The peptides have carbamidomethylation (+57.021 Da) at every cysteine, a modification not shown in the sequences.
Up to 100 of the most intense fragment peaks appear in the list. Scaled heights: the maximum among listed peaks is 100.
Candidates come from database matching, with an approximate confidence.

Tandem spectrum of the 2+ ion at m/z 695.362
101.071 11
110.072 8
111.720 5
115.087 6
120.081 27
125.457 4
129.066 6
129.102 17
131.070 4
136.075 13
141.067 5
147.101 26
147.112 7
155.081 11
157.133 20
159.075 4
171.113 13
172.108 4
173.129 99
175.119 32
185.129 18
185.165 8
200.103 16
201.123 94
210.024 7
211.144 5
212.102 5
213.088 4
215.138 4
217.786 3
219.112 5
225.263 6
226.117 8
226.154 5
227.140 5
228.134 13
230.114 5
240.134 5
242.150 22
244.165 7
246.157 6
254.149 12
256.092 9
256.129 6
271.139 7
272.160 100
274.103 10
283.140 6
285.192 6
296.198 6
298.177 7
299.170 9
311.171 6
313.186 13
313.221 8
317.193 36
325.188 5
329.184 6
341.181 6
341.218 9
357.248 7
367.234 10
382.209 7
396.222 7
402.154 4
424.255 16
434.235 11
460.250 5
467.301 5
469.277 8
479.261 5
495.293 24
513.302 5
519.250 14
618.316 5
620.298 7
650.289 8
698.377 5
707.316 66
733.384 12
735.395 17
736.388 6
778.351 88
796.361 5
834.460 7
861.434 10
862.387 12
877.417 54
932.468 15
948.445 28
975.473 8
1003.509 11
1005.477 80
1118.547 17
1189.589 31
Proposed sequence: TVALGAVAGMSDAAR
Certainty: secure
Modifications: none
Calculated mass: 1388.7082 Da
Intensity explained: 66%
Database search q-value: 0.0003
Protein: Ion transport domain-containing protein (CHLRE_09g390578v5, A0A2K3DE40)
Taxon: Chlamydomonas reinhardtii
Observed mass: 1388.709 Da
Ion assignments:
- 101.071: int(GA-CO)
- 129.066: int(GA)
- 157.133: int(AL-CO)
- 171.113: int(VA)
- 173.129: a2
- 175.119: y1
- 185.129: int(AL)
- 201.123: b2
- 228.134: int(GAV)
- 242.150: int(ALG)
- 244.165: a3
- 246.157: y2
- 254.149: b3-H2O
- 256.092: int(SDA-H2O)
- 272.160: b3
- 274.103: int(SDA)
- 299.170: int(GAVA)
- 313.186: int(ALGA)
- 317.193: y3
- 341.218: int(VALG)
- 367.234: b4-H2O
- 424.255: b5-H2O
- 495.293: b6-H2O
- 513.302: b6
- 519.250: y5
- 650.289: y6
- 707.316: y7
- 778.351: y8
- 877.417: y9
- 948.445: y10
- 1005.477: y11
- 1189.589: y13

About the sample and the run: Sample origin: Chlamydomonas reinhardtii. Proteins were cut into peptides with trypsin. For these measurements the instrument was Q Exactive HF and fragmentation was done by HCD.